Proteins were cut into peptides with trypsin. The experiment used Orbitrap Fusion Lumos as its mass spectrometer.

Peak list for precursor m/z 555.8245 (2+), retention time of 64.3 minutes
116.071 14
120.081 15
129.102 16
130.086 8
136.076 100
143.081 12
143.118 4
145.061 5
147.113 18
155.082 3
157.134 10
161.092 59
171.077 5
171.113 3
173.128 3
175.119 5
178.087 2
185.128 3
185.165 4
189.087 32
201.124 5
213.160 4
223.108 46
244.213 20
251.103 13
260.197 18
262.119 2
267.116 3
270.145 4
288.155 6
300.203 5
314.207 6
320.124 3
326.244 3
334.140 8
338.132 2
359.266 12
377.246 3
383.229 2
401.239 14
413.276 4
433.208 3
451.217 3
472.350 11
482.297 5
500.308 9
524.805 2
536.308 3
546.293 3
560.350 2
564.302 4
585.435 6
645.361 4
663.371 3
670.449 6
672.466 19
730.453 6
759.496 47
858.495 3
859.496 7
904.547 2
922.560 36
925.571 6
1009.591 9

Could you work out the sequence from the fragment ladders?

For precursor m/z 555.8245 and charge 2+: neutral mass 1109.634 Da.

y series from the C-terminal end, starting value H2O + H+ (19.018):
y1 147.113: +128.095 = K
y2 260.197: +113.084 = L/I
y3 359.266: +99.069 = V
y4 472.350: +113.084 = L/I
y5 585.435: +113.085 = L/I
y6 672.466: +87.031 = S
y7 759.496: +87.030 = S
y8 922.560: +163.064 = Y
y9 1009.591: +87.031 = S
Delta mass, final y ion to intact peptide (MH+): 101.05 = T

So the match is TSYSSILVLK, and its mass works out to 1109.633 Da. The mass differences alone cannot distinguish L from I.

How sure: 0.99
Explained peaks:
ion	m/z
y1-H2O	129.102
y1-NH3	130.086
Imm-Y	136.076
y1	147.113
a2	161.092
b2-H2O	171.077
int. SI-CO	173.128
int. LV-CO	185.165
b2	189.087
int. SI	201.124
int. LV	213.160
int. SY-CO	223.108
int. SY	251.103
y2	260.197
int. SSI-H2O	270.145
int. SSI	288.155
int. SIL	314.207
int. SYS-H2O	320.124
int. ILV	326.244
b3-H2O	334.140
int. SYS	338.132
y3	359.266
int. SSIL	401.239
int. SILV	413.276
int. YSSI	451.217
y4	472.350
y5	585.435
y6	672.466
y7	759.496
y8-H2O	904.547
y8	922.560
y9	1009.591